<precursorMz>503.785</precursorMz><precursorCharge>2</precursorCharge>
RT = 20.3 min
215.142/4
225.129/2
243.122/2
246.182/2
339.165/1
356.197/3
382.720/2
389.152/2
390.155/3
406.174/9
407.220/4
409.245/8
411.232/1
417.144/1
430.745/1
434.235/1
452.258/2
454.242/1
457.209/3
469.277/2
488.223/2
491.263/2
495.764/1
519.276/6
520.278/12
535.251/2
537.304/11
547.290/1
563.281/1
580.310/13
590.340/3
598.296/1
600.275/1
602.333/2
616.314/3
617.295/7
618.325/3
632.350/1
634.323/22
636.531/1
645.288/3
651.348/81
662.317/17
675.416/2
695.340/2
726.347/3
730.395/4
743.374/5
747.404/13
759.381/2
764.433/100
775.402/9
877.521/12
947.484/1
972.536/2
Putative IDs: {"ELLNQYVK": 0.99}
PTMs: none | Backbone bonds with an ion: 6 of 7 | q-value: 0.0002 | Protein match: Methyltransferase protein 13 (AM587_10002825, W2HLM7) | Protein positions: 32-39
Ion assignments: 246.182 y(2) +VK, 409.245 y(3) +Y, 537.304 y(4) +Q, 651.348 y(5) +N, 764.433 y(6) +L, 382.720 y(6) 2+, 877.521 y(7) +L, 520.278 y(4)-NH3, 634.323 y(5)-NH3, 747.404 y(6)-NH3, 430.745 y(7)-NH3 2+, 580.310 b(5)-H2O, 743.374 b(6)-H2O, 215.142 a(2), 356.197 int(LNQ), 406.174 int(NQY), 469.277 int(LLNQ)

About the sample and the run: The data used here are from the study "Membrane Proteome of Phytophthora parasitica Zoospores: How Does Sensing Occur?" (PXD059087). The biological source of the sample is Phytophthora nicotianae. Sample conditions: material: zoospore flagella membrane fraction; time: zoospore stage; medium: V8 liquid medium, then 2% water agar for 7 days, zoospores released in water; extract: membrane-enriched (Mem-PER), SDS-PAGE gel band in-gel tryptic digest. The protease used was trypsin. Instrument for these spectra: timsTOF Pro.